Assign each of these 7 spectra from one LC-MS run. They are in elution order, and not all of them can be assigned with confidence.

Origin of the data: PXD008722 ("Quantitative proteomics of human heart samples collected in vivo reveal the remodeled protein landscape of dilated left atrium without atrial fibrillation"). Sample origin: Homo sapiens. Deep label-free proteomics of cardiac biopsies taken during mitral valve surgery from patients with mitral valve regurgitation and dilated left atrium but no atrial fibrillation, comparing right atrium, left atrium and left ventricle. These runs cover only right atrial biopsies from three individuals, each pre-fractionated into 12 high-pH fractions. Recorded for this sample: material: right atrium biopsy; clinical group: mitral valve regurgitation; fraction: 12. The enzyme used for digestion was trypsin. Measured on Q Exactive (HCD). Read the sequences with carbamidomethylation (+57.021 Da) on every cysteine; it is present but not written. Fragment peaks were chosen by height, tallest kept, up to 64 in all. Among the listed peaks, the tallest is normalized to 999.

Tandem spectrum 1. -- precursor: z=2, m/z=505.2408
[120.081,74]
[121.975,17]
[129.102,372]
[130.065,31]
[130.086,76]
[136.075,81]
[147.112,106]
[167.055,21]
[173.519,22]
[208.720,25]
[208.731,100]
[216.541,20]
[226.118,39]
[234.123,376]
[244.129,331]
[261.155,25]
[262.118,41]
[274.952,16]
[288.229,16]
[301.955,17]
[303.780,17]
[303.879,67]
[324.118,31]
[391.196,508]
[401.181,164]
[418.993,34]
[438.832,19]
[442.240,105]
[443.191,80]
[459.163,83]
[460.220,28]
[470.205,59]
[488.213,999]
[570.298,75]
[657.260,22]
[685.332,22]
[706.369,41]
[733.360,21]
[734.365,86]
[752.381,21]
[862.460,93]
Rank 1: none found
Neutral mass: 1008.467 Da

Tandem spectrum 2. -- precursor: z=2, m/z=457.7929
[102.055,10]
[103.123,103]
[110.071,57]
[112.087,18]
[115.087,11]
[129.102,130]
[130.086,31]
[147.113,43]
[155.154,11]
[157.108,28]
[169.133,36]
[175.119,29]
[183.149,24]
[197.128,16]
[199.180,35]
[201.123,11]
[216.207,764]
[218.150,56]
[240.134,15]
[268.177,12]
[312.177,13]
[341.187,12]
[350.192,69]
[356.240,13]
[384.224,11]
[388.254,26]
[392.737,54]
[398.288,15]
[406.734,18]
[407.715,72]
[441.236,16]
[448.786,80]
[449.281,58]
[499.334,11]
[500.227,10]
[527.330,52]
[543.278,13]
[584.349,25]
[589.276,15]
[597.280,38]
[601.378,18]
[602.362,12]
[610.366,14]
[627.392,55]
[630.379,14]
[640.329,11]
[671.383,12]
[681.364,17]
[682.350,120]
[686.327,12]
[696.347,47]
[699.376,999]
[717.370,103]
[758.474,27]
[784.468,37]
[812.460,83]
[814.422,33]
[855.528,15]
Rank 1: RKELLQK
Confidence in the match: 50%
Neutral mass: 913.571 Da
Fragment ions:
102.055: immonium E
112.087: immonium R-NH3
129.102: y1-H2O
130.086: y1-NH3
147.113: y1
268.177: b2-NH3
388.254: y3
448.786: precursor-H2O(2+)
449.281: precursor-NH3(2+)
499.334: a4
527.330: b4
630.379: y5
758.474: y6

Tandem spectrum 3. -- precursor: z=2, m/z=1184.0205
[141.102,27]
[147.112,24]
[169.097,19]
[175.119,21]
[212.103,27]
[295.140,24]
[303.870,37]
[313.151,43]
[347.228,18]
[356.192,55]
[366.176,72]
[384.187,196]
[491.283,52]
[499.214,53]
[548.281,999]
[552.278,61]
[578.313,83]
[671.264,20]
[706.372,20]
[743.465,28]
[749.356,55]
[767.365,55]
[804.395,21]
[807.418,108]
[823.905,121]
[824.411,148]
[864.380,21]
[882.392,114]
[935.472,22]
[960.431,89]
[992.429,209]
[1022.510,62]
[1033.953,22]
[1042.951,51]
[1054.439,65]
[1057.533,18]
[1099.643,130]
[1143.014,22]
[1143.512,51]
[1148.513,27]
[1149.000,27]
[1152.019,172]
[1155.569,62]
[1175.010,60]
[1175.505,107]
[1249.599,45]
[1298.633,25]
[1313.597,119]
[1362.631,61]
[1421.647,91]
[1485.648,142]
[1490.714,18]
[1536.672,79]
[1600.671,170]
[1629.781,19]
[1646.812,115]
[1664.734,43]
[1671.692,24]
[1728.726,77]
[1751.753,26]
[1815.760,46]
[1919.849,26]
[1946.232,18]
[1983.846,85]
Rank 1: unidentified
Neutral mass: 2366.026 Da

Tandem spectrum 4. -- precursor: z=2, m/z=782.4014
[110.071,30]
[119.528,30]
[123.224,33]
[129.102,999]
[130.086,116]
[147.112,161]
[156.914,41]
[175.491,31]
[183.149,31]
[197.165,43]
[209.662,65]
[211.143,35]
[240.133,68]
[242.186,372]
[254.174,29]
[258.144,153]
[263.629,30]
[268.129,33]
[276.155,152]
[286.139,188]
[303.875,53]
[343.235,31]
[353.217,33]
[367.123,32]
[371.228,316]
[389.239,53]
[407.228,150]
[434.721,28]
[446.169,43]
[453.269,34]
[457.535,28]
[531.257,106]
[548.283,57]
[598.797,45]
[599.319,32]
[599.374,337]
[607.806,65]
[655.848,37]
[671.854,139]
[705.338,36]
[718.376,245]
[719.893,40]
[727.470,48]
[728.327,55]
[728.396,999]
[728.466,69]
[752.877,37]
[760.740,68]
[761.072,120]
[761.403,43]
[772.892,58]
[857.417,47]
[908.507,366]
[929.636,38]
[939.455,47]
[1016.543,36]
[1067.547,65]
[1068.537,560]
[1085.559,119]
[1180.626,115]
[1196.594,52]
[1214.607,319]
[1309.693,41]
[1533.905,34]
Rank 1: no peptide assigned
Neutral mass: 1562.788 Da

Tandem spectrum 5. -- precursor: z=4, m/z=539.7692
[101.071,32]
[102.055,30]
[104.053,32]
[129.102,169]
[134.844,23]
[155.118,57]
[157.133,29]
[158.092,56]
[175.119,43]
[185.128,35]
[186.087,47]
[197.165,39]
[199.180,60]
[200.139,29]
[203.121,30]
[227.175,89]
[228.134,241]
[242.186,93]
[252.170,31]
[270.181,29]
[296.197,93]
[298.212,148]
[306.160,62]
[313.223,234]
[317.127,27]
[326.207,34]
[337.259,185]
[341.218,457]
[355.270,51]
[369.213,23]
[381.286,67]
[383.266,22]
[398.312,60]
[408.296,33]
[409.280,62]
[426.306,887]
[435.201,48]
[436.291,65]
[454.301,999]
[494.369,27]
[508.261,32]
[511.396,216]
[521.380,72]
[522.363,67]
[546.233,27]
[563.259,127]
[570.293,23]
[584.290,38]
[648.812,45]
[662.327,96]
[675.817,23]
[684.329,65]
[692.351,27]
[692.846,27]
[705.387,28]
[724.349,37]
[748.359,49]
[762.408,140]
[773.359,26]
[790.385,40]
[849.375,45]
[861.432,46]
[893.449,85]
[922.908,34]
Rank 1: unidentified
Neutral mass: 2155.048 Da

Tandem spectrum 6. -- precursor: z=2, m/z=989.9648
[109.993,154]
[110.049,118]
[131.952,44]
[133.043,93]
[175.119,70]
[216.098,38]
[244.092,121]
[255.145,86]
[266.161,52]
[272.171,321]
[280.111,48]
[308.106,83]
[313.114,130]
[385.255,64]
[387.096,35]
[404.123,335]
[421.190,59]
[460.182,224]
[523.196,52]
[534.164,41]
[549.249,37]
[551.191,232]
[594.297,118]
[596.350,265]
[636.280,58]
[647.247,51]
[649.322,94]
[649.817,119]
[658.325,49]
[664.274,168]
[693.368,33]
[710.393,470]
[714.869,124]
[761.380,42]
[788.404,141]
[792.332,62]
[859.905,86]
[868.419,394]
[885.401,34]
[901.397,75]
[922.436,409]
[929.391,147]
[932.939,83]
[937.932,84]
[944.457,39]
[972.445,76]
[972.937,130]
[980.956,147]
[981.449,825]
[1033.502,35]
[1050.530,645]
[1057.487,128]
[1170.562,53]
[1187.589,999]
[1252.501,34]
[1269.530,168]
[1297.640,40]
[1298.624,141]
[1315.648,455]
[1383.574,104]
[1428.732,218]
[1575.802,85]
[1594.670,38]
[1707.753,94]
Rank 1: no confident match
Neutral mass: 1977.915 Da

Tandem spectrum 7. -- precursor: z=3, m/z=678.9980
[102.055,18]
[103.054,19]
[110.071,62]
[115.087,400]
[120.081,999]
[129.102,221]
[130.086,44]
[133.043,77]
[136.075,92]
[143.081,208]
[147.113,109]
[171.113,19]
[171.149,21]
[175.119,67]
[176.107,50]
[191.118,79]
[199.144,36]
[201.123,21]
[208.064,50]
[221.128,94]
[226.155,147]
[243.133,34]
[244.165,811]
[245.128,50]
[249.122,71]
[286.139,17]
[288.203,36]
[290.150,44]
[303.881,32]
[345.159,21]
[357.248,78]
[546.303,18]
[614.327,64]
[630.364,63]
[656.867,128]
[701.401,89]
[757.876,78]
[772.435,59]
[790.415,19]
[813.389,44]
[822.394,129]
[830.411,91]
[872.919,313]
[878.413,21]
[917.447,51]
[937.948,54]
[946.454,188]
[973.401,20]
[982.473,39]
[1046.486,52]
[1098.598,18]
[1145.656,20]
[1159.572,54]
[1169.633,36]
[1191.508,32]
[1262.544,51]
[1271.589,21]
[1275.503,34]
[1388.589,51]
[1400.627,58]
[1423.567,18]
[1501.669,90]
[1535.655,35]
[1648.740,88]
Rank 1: no reliable match
Neutral mass: 2033.972 Da